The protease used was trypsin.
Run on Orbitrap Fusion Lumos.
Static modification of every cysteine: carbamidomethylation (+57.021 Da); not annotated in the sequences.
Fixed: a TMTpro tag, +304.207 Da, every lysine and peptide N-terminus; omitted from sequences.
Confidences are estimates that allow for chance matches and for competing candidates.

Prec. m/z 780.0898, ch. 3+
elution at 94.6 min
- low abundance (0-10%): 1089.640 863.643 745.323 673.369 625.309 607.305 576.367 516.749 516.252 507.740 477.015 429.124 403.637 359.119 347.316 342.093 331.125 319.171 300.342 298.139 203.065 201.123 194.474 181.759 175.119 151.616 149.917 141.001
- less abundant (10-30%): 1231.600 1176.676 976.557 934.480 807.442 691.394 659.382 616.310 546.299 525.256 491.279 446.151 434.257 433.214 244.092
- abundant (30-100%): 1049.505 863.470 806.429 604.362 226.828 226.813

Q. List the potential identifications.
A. EGISDQDLSLLGFILNSGR [0.99]

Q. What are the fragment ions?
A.
- 175.119: y1
- 319.171: y3
- 433.214: y4
- 546.299: y5
- 659.382: y6
- 863.470: y8
- 976.557: y9
- 1089.640: y10
- 1176.676: y11
- 434.257: b1
- 491.279: b2
- 604.362: b3
- 691.394: b4
- 934.480: b6
- 1049.505: b7
- 576.367: a3
- 201.123: internal-IS
- 203.065: internal-SD
- 244.092: internal-DQ
- 331.125: internal-SDQ
- 359.119: internal-DQD
- 446.151: internal-SDQD

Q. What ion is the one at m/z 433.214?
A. At m/z 433.214: y4, corresponding to the last 4 residues (NSGR), charge 1+.